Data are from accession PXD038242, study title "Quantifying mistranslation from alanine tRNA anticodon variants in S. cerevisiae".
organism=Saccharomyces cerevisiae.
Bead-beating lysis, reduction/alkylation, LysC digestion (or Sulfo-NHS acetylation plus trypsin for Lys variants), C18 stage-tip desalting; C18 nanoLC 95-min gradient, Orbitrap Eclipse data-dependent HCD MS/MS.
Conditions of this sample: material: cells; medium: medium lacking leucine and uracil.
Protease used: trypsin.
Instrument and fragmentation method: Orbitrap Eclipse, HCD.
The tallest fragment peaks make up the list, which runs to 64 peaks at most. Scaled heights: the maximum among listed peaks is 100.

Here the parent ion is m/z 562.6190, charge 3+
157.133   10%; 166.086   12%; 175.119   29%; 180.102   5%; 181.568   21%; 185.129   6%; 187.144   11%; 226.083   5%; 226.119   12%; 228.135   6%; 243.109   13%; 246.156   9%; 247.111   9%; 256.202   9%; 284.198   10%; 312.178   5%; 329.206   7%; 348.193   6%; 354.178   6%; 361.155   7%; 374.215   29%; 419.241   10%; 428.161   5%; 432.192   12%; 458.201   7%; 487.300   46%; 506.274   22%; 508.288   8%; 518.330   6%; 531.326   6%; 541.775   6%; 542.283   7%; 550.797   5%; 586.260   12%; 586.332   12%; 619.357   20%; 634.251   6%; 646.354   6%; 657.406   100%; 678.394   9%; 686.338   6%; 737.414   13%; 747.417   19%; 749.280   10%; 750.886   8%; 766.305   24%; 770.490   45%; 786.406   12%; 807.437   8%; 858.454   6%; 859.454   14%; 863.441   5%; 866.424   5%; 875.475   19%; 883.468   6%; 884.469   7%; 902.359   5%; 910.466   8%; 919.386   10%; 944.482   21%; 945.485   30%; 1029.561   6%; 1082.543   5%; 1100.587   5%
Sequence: NQSQQPQQQLSPFR
Assignment confidence: high, 99%
Could also be: n/a
Chemical formula: C71H112N24O24
Calculated monoisotopic mass: 1684.8281 Da
Error: +4.2 ppm
Matched intensity: 27%
Bond coverage: 10 of 13
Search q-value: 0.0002
Protein: Protein SSD1 (SSD1, P24276)
Position in protein: 276-289
Taxon: Saccharomyces cerevisiae
Measured neutral mass: 1684.835 Da
Annotation: 175.119 y1 | 226.083 b2-17 | 243.109 b2 | 354.178 QQP internal | 374.215 y6^2 | 419.241 y3 | 458.201 b4 | 506.274 y4 | 542.283 y9-17^2 | 550.797 y9^2 | 586.260 b5 | 619.357 y5 | 747.417 y6 | 786.406 y13^2 | 858.454 y7-17 | 875.475 y7 | 1100.587 y9